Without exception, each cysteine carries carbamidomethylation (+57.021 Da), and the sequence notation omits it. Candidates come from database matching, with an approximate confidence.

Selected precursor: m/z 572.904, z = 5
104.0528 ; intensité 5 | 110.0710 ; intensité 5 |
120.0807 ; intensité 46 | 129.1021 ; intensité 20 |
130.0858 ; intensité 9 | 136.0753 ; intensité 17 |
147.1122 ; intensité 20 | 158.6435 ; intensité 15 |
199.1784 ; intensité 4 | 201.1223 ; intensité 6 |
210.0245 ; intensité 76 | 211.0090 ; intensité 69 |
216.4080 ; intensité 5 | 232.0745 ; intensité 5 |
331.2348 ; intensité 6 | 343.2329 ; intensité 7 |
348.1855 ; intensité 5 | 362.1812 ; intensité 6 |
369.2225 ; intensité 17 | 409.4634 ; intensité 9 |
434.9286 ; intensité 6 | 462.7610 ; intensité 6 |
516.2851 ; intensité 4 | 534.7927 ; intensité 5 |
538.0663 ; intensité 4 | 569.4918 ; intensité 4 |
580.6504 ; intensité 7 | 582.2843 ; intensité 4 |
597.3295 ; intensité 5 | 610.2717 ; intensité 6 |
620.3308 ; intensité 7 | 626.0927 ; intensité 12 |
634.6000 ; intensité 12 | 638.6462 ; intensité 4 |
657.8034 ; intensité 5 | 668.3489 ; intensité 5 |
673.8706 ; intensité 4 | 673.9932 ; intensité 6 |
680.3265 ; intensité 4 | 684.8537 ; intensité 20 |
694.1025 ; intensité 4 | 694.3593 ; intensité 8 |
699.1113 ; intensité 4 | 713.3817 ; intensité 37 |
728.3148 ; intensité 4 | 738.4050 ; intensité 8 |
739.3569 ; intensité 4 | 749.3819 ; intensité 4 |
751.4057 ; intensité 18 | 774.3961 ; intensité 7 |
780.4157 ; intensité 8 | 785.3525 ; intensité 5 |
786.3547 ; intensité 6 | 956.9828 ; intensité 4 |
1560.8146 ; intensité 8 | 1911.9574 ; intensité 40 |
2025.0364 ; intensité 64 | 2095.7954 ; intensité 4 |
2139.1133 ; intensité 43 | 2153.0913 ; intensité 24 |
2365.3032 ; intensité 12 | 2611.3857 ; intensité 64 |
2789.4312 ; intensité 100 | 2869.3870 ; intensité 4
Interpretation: ACQHLILIGDHQQLRPSANVYDLAK
Certainty: very high
Theoretical neutral mass: 2859.4814 Da; Bond coverage: 11 of 24; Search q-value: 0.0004; Protein's organism: Homo sapiens; Order not shown by the fragments: Q3-L5, G9-D10, H11-Q13, L14-N19, V20-D22, L23-A24
Identified fragments: H immonium (110.0710), y1-H2O (129.1021), y1-NH3 (130.0858), Y immonium (136.0753), y1 (147.1122), y2-NH3 (201.1223), b2 (232.0745), y3 (331.2348), b6^2 (362.1812), p-NH3^5 (569.4918), y15^3 (580.6504), b5 (610.2717), y12^2 (673.8706), b12-H2O^2 (684.8537), y19^3 (713.3817), y17 (1911.9574), y18 (2025.0364), b19 (2153.0913), y23-H2O (2611.3857), y24 (2789.4312)

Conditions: This sample is of Homo sapiens origin. Experimental condition: strain: HCT116; material: cells; treatment: DSP crosslinking; extract: immunoprecipitation, on-bead tryptic digest. Cleavage enzyme: trypsin. Acquired on Q Exactive Plus. Fragment peaks have been charge-reduced to 1+ wherever their charge could be determined.